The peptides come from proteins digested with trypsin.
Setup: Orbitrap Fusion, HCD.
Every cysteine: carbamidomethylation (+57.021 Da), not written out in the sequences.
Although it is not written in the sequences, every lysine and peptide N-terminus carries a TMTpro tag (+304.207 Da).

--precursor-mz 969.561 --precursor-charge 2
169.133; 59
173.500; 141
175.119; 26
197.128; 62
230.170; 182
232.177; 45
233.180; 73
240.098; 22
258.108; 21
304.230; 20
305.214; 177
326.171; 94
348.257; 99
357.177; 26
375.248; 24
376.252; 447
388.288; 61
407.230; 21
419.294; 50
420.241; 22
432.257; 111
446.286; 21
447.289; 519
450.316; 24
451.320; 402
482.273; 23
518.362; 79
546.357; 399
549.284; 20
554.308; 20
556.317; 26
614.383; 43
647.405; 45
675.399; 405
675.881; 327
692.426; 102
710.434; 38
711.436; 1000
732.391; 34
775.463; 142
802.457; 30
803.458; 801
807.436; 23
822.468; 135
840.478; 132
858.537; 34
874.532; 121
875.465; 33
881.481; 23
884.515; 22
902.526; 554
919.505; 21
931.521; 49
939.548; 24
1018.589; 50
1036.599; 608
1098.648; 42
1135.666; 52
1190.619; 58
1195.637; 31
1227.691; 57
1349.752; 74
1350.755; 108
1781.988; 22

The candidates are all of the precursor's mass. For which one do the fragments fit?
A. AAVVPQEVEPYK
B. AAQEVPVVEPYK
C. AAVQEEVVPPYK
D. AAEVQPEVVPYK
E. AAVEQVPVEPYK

Answer: E (AAVEQVPVEPYK).

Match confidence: confident
Peak annotations: int VP-CO at 169.133 | int VP at 197.128 | int EQ-H2O at 240.098 | int EQ at 258.108 | whole tag at 305.214 | int PVE at 326.171 | a1 at 348.257 | int VEQ at 357.177 | b1 at 376.252 | a2 at 419.294 | b2 at 447.289 | y1 at 451.320 | a3 at 518.362 | b3 at 546.357 | y2 at 614.383 | a4 at 647.405 | b4 at 675.399 | y3 at 711.436 | a5 at 775.463 | b5 at 803.458 | y4-H2O at 822.468 | y4 at 840.478 | a6 at 874.532 | b6-H2O at 884.515 | b6 at 902.526 | y5 at 939.548 | y6-H2O at 1018.589 | y6 at 1036.599 | b8 at 1098.648 | y7 at 1135.666 | b9 at 1227.691